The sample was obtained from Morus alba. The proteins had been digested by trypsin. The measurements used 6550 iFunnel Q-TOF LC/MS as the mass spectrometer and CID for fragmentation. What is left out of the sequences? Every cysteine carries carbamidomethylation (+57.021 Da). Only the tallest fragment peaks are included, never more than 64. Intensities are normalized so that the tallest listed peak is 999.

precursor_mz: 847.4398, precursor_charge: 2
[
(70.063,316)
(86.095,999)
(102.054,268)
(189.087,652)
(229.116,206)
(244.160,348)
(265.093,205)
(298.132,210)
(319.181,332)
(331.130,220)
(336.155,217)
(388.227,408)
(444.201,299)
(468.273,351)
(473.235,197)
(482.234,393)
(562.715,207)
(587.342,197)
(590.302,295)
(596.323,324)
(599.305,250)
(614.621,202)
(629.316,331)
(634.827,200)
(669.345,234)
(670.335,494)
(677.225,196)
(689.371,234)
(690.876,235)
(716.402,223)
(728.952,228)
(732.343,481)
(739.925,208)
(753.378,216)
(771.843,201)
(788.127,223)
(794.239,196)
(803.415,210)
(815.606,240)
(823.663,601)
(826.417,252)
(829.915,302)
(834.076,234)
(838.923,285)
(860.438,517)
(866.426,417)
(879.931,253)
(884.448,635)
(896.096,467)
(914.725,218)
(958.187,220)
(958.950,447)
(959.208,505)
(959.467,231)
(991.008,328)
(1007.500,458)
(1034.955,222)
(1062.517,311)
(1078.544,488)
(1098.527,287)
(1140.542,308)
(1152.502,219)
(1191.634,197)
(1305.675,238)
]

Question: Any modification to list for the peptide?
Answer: No, nothing to report.

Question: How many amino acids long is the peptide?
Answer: Length: 17 residues.

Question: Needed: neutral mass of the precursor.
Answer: Using (m/z − 1.00728) × 2, the mass is 1692.865 Da.

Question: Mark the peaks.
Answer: 86.095 -> immonium L/I | 189.087 -> b2+ | 388.227 -> y4+ | 590.302 -> y6+ | 596.323 -> y12++ | 599.305 -> b6-NH3+ | 669.345 -> b7-H2O+ | 670.335 -> b7-NH3+ | 689.371 -> y7+ | 803.415 -> y8+ | 838.923 -> precursor-NH3++ | 860.438 -> y9+ | 1007.500 -> y10+ | 1078.544 -> y11+ | 1191.634 -> y12+ | 1305.675 -> y13+

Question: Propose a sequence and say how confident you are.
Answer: STLSNLAFGNVMAAAAR (almost certain)

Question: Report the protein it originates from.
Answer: Thioredoxin domain-containing protein (L484_003633, W9R3C2, Morus notabilis), residues 8 to 24.

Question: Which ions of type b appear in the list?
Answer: b2.

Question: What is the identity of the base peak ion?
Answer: The m/z 86.095 peak is immonium L/I, meaning the immonium ion of leucine or isoleucine.

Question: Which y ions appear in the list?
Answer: y4, y6, y7, y8, y9, y10, y11, y12 and y13.